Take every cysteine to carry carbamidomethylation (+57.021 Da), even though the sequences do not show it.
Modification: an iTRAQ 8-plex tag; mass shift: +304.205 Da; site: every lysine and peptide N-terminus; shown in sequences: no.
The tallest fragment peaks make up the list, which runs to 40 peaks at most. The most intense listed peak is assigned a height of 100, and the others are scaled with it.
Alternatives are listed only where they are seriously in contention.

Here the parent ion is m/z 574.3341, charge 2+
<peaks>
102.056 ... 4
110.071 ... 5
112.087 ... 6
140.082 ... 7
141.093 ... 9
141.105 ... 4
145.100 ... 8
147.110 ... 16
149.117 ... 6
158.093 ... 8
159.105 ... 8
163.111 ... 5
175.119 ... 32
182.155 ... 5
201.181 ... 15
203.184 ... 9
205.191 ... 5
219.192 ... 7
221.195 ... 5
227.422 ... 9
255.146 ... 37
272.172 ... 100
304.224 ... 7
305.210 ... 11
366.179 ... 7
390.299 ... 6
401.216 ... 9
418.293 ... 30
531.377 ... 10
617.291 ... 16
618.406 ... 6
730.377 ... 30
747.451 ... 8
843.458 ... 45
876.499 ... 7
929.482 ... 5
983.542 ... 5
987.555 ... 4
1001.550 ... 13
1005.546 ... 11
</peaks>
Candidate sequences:
1. ILSEEPR: leaning
2. LLSEEPR: doubtful
The sequence fits with Ile and with Leu.
Identified fragments, assuming the first: 102.056: immonium E | 112.087: immonium R-NH3 | 158.093: y1-NH3 | 175.119: y1 | 255.146: y2-NH3 | 272.172: y2 | 390.299: a1 | 401.216: y3 | 418.293: b1 | 531.377: b2 | 617.291: y5 | 618.406: b3 | 730.377: y6 | 747.451: b4 | 876.499: b5

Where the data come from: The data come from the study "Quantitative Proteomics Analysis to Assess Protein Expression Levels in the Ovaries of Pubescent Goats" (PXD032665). The sample originates from Capra hircus. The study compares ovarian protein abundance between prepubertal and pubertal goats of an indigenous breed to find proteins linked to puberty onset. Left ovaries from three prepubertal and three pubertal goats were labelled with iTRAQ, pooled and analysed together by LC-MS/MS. The protease used was trypsin. Spectrometer: Q Exactive HF.